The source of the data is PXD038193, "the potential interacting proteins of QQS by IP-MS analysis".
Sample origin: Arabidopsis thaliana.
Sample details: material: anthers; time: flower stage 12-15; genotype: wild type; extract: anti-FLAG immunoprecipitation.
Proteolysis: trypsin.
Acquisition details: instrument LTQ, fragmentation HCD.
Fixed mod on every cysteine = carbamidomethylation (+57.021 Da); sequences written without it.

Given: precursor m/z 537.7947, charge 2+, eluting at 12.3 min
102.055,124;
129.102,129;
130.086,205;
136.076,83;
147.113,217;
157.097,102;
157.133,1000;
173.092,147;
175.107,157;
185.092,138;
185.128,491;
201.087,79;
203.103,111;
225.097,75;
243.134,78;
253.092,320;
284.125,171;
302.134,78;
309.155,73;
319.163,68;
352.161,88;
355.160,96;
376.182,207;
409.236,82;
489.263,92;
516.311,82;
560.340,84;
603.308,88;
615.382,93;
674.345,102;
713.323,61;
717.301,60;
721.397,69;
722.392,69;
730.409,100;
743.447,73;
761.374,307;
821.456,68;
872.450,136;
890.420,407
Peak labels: 147.113 -> y1 | 516.311 -> y5 | 615.382 -> y6 | 743.447 -> y7 | 203.103 -> b2 | 129.102 -> y1-H2O | 130.086 -> y1-NH3 | 185.092 -> b2-H2O | 175.107 -> a2 | 102.055 -> E immonium
Candidate: TTEQVNAALK (near certain)
Formula: C45H79N13O17; Calculated monoisotopic mass: 1073.5717 Da; Explained intensity: 21%; Cleavages seen: 5 of 9; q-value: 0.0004; Order taken from the database: N6-L9
Likely interfering peptide: ALESANLGGDK (2+), giving 185.128 -> b2 | 319.163 -> y3 | 376.182 -> y4 | 489.263 -> y5 | 603.308 -> y6 | 674.345 -> y7 | 761.374 -> y8 | 890.420 -> y9